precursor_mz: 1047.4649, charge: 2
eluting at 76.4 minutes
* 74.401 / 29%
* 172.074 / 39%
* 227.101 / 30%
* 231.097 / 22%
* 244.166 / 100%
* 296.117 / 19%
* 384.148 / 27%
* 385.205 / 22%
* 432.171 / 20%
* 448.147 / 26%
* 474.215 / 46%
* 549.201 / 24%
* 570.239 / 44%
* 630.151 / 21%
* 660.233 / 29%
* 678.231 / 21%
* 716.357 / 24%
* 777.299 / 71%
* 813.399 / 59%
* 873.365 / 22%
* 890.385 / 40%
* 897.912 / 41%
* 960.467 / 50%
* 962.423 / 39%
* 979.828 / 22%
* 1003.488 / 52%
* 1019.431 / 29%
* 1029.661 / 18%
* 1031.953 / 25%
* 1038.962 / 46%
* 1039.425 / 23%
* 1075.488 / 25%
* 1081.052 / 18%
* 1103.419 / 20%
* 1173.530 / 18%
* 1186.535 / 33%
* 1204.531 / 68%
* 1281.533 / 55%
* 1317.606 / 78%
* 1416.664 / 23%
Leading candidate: GNEM(ox)TEVIEDFPELDDPK
Probability: 99%
Close rivals: none
PTMs: oxidation on M4 | Elemental formula: C89H136N20O36S | Calculated mass: 2092.9147 Da | Backbone bonds with an ion: 12 of 17 | Protein match: A-type ATP synthase subunit A (atpA, I3R1D1) | Protein's organism: Haloferax mediterranei | Observed mass: 2092.915 Da
Explained peaks: 244.166 [y2], 474.215 [y4], 716.357 [y6], 813.399 [y7], 960.467 [y8], 1075.488 [y9], 1204.531 [y10], 1317.606 [y11], 1416.664 [y12], 172.074 [b2], 448.147 [b4], 549.201 [b5], 678.231 [b6], 777.299 [b7], 890.385 [b8], 1019.431 [b9], 1281.533 [b11], 1186.535 [y10-H2O], 384.148 [b4-CH4SO], 660.233 [b6-H2O], 873.365 [b8-NH3], 1038.962 [precursor-NH3++], 227.101 [internal PE], 231.097 [internal TE], 570.239 [internal PELDD]

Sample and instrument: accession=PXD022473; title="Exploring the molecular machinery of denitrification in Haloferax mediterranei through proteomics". This one is from Haloferax mediterranei ATCC 33500. Conditions of this sample: strain: R-4 (ATCC 33500); material: membrane fraction (detergent micelles); genotype: wild type; treatment: anaerobic with 50 mM nitrate (denitrifying); time: 6 days anaerobic incubation; medium: 20% salt water with 0.5% yeast extract; extract: Triton X-100 solubilised membrane proteins; method: reversed-phase peptide LC, positive ESI QTOF, Auto MS/MS. The digesting enzyme was trypsin. Spectra were acquired by CID fragmentation.